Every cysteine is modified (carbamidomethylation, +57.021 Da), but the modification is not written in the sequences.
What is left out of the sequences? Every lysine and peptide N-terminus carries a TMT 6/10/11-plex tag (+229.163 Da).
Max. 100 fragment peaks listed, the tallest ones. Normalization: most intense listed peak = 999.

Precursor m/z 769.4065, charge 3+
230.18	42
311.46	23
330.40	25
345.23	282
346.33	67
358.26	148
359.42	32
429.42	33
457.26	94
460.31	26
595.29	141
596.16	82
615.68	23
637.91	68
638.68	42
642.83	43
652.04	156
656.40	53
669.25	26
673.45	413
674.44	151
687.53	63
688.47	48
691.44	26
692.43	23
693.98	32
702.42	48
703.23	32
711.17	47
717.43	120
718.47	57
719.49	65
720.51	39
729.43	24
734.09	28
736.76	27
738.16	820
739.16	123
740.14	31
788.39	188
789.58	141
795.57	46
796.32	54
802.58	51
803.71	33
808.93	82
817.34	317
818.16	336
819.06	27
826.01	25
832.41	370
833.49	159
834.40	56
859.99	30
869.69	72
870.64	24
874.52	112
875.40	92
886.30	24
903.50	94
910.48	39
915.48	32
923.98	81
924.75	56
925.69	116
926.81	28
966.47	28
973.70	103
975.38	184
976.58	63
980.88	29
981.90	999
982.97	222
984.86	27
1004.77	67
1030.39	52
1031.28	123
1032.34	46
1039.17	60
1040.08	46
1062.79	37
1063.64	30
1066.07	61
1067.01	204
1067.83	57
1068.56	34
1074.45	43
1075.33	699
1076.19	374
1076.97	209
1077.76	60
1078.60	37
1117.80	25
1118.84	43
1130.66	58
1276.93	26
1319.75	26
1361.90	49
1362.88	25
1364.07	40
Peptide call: QVMEDKLTDDNVDVAR
How sure: almost certain, 99%
Modified residues: only the fixed ones
Molecular formula: C91[13C]8H166N24[15N]2O34S
Calculated mass: 2305.1990 Da
Error: -0.6 ppm
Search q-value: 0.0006
Source protein: Proteasome subunit alpha type (PECAL_3P26970, A0A8J2SIG9)
Residues: 206-221
Taxon: Pelagomonas calceolata
Precursor neutral mass: 2305.198 Da
Order taken from the database: none
Assigned peaks: 345.23 -> y3; 358.26 -> b1; 359.42 -> b1 iso1; 457.26 -> b2; 460.31 -> y4; 595.29 -> b6++; 652.04 -> b7++; 673.45 -> y6; 674.44 -> y6 iso1; 702.42 -> b8++; 717.43 -> b4; 718.47 -> b4 iso1; 738.16 -> y11++; 788.39 -> y7; 795.57 -> y12++; 817.34 -> b10++; 832.41 -> b5; 833.49 -> b5 iso1; 859.99 -> y13++; 874.52 -> b11++; 903.50 -> y8; 923.98 -> b12++; 925.69 -> y14++; 975.38 -> y15++; 981.90 -> b13++; 1031.28 -> b14++; 1067.01 -> b15++

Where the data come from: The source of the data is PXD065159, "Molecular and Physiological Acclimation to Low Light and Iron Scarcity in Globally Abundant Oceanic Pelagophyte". The sample derives from Pelagomonas calceolata. Conditions of this sample: strain: CCMP1756; material: cells; medium: Aquil synthetic seawater; mixed conditions: iron replete, deplete and resupply at high and low light, day and night, plus pooled reference; fraction: 4. Digestion was done with trypsin. Fragment spectra were generated by CID and measured on LTQ Orbitrap Velos. Fragment tolerance: 0.5 m/z.